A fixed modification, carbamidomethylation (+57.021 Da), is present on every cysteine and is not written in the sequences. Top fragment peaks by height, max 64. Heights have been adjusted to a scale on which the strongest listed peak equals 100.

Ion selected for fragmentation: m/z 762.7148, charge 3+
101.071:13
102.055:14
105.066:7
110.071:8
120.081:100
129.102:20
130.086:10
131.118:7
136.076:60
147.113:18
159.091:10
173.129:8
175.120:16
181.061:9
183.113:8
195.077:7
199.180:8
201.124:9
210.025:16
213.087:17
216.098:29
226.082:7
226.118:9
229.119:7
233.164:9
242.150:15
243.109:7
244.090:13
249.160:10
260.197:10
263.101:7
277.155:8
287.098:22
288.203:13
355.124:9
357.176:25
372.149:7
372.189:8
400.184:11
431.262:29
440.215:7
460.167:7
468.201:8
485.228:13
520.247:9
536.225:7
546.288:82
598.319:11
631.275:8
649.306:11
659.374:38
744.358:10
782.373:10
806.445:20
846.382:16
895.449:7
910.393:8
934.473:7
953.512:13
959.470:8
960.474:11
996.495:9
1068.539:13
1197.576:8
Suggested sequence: IQNELYLSQEDFFIN[Deamidated]GNIK
Certainty: firm
Chemical formula: C104H156N24O34 | Monoisotopic mass: 2285.1216 Da | Precursor mass error: +0.4 ppm | Species: Homo sapiens | Precursor neutral mass: 2285.123 Da
Fragment annotation:
* 120.081 = imm F
* 546.288 = y5
* 136.076 = imm Y
* 659.374 = y6
* 216.098 = int. SQ
* 431.262 = y4
* 357.176 = int. NEL
* 287.098 = int. N[Deamidated]GN
* 129.102 = y1-H2O
* 806.445 = y7
* 147.113 = y1
* 242.150 = b2
* 102.055 = imm E
* 101.071 = imm Q
* 485.228 = b4
* 1068.539 = y9
* 953.512 = y8
* 400.184 = int. IN[Deamidated]GN
* 598.319 = b5
* 249.160 = int. LY-CO
* 130.086 = y1-NH3
* 744.358 = b6-NH3
* 260.197 = y2
* 201.124 = int. LS
* 1197.576 = y10
* 173.129 = int. LS-CO
* 277.155 = int. LY
* 183.113 = int. LS-H2O
* 372.149 = int. QNE
* 460.167 = int. SQED
* 243.109 = int. QN
* 229.119 = int. IN[Deamidated]
* 263.101 = int. DF

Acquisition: The sample is from Homo sapiens. Recorded for this sample: material: ejaculated spermatozoa. Protease used: trypsin. The method of fragmentation was HCD.